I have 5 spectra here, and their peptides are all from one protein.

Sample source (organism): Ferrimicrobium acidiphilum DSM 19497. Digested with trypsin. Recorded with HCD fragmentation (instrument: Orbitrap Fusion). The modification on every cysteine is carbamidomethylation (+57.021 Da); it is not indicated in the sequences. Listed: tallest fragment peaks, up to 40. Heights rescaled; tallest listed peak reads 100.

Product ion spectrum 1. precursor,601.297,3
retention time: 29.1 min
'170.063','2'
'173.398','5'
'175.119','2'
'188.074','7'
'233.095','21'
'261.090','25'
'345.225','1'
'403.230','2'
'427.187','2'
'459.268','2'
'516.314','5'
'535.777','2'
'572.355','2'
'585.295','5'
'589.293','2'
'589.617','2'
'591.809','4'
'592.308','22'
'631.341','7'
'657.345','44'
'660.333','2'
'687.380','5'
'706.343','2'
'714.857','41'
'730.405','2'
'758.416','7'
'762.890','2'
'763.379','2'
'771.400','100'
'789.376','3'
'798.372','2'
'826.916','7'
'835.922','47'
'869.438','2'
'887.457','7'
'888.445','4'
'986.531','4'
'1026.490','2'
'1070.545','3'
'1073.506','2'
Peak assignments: y1 +R at 175.119 | y3 +VE at 403.230 | y4 +I at 516.314 | y5 +D at 631.341 | y6 +V at 730.405 | y9 +PNE at 1070.545 | y9++ at 535.777 | y11++ +SR at 657.345 | y12++ +D at 714.857 | y13++ +I at 771.400 | y14++ +E at 835.922 | b2 +ME at 261.090 | y12-NH3++ at 706.343 | y13-NH3++ at 762.890 | y14-H2O++ at 826.916 | a2 at 233.095
Peptide: MEIDSRPNEVDIVER
Conf.: confident

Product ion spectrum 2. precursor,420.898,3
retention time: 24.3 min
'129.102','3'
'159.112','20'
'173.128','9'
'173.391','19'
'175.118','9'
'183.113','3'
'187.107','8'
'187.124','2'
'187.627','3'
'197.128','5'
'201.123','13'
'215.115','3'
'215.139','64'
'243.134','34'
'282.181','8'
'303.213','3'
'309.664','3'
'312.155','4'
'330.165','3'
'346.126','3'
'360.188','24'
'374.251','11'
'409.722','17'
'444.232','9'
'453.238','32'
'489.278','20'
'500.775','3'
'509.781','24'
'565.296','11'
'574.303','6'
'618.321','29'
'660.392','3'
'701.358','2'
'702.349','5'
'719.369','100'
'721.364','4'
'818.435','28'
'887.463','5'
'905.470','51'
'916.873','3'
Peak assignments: y1 +R at 175.118 | y2 +K at 303.213 | y3 +A at 374.251 | y3++ at 187.627 | y4 +D at 489.278 | y5 +E at 618.321 | y5++ at 309.664 | y6 +T at 719.369 | y6++ at 360.188 | y7 +V at 818.435 | y7++ at 409.722 | y8 +S at 905.470 | y8++ at 453.238 | y9++ +L at 509.781 | y10++ +E at 574.303 | b2 +LE at 243.134 | y6-H2O at 701.358 | y6-NH3 at 702.349 | y8-H2O at 887.463 | y8-H2O++ at 444.232 | y9-H2O++ at 500.775 | y10-H2O++ at 565.296 | a2 at 215.139 | int SV-CO at 159.112 | int LS-CO at 173.128 | int LS-H2O at 183.113 | int SV at 187.107 | int LS at 201.123 | int ELS-H2O at 312.155 | int ELS at 330.165 | int TED at 346.126
Peptide: LELSVTEDAKR
Conf.: confident

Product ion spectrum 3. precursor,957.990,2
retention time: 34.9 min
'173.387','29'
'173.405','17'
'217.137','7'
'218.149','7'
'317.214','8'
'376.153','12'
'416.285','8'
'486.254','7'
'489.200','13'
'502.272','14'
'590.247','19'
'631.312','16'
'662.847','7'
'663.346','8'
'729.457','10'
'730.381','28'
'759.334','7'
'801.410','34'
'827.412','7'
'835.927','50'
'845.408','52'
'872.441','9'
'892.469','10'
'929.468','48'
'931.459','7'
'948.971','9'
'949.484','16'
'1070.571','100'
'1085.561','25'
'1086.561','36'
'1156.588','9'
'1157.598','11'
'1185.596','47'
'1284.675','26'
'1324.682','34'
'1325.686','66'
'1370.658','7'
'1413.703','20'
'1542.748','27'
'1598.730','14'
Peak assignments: y2 +AK at 218.149 | y3 +V at 317.214 | y4 +V at 416.285 | y7 +IAE at 729.457 | y10 +PED at 1070.571 | y11 +D at 1185.596 | y12 +V at 1284.675 | y13 +E at 1413.703 | y14 +E at 1542.748 | y15++ +K at 835.927 | y16++ +L at 892.469 | b4 at 502.272 | b5 +E at 631.312 | b6 +V at 730.381 | b7 +D at 845.408 | b12 at 1370.658 | a2 at 217.137 | parent-H2O++ at 948.971 | parent-NH3++ at 949.484 | int KEEV at 486.254
Peptide: MLKEEVDPEDIAEVVAK
Conf.: confident

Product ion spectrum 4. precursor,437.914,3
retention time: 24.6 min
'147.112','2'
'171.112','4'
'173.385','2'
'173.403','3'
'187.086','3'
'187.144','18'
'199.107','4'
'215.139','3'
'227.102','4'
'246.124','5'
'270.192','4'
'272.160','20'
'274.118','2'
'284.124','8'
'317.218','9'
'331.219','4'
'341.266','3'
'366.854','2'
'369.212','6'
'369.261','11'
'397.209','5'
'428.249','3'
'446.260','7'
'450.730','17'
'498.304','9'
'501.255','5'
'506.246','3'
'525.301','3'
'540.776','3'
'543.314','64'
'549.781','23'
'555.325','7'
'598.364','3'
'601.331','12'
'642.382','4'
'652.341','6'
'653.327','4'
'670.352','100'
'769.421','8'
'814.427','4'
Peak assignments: y1 +K at 147.112 | y3 +GL at 317.218 | y4 +E at 446.260 | y5 +P at 543.314 | y5++ at 272.160 | y6 +V at 642.382 | y8 +GD at 814.427 | b2 +RI at 270.192 | b3 +V at 369.261 | b4 +E at 498.304 | b5 +G at 555.325 | b6 +D at 670.352 | b7 +V at 769.421 | y4-H2O at 428.249 | y5-H2O at 525.301 | b6-H2O at 652.341 | b6-NH3 at 653.327 | a3 at 341.266 | int GL at 171.112 | int PE-CO at 199.107 | int PE at 227.102 | int PEG at 284.124 | int PEGL at 397.209
Peptide: RIVEGDVPEGLK
Conf.: confident

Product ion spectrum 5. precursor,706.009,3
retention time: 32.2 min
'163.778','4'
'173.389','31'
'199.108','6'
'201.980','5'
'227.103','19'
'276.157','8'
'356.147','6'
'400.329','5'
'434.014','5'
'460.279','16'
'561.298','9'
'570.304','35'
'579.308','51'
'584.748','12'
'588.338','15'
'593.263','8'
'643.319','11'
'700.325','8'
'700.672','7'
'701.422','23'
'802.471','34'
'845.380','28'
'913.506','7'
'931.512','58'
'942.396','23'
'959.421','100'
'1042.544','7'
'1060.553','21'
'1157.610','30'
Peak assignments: y2 +EK at 276.157 | y4 +AL at 460.279 | y5 +Q at 588.338 | y6 +L at 701.422 | y7 +T at 802.471 | y8 +E at 931.512 | y9 +E at 1060.553 | y10 +P at 1157.610 | y10++ at 579.308 | b6 at 643.319 | b8 +SD at 845.380 | b9 +N at 959.421 | b11++ +PE at 593.263 | y8-H2O at 913.506 | y9-H2O at 1042.544 | y10-H2O++ at 570.304 | b9-NH3 at 942.396 | b11-NH3++ at 584.748 | int PE-CO at 199.108 | int PE at 227.103 | int PEE at 356.147
Peptide: GDNRVTSDNPEETLQALEK
Conf.: confident

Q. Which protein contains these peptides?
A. Chaperone protein ClpB (clpB, A0A0D8FVV8).

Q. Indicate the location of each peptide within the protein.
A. GDNRVTSDNPEETLQALEK (133-151), RIVEGDVPEGLK (210-221), MEIDSRPNEVDIVER (391-405), MLKEEVDPEDIAEVVAK (517-533), LELSVTEDAKR (761-771).

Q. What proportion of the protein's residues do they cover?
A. 74/826 residues (9%).